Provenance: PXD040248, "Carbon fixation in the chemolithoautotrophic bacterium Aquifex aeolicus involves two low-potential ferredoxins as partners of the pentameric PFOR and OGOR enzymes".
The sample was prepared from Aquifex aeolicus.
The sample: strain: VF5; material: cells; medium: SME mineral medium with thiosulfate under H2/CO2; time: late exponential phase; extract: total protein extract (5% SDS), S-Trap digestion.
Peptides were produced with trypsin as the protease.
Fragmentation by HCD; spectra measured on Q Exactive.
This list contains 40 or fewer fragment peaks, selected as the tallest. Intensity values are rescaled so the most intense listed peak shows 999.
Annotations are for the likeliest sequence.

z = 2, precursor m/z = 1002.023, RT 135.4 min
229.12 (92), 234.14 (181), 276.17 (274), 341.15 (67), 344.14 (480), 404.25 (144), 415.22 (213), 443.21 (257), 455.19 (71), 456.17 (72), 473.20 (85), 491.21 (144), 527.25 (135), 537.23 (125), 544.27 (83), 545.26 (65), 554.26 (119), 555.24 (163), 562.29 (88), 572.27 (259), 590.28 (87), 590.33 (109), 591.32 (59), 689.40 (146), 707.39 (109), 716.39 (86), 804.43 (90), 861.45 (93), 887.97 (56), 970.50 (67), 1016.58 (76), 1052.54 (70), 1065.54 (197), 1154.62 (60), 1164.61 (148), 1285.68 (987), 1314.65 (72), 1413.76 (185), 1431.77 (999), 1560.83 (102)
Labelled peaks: y2 +SK 234.14, y4 +GI 404.25, y5 +W 590.33, y6 +V 689.40, y7 +D 804.43, y9 +LV 1016.58, y12 +PGD 1285.68, y13^2 +K 707.39, y14 +F 1560.83, y16^2 +DV 887.97, b2 +VE 229.12, b3 +D 344.14, b4 +V 443.21, b5 +F 590.28, b12 1314.65, b5-H2O 572.27, a4 415.22, a5 562.29, int. FK 276.17, int. EDVF 491.21
Peptide: VEDVFKPGDLVDVWGISK
Estimated confidence: firm, 99%
Alternatives: none close
Calculated monoisotopic mass: 2002.0411 Da
Explained intensity: 57%
Bonds covered: 11 of 17
Source protein: Large ribosomal subunit protein uL3 (rplC, O66431)
Position in protein: 100-117
Protein's organism: Aquifex aeolicus
Precursor neutral mass: 2002.031 Da
Order not fixed by the main ion series: V1-E2, P7-D9, L10-V11, G15-I16, S17-K18
Apparently also in the isolation window: AGTENVPGIVGFGAAAELAMK, charge 2, m/z 1002.02; its peaks: b5 473.20, y9 861.45, y11 1065.54, y12 1164.61, y15 1431.77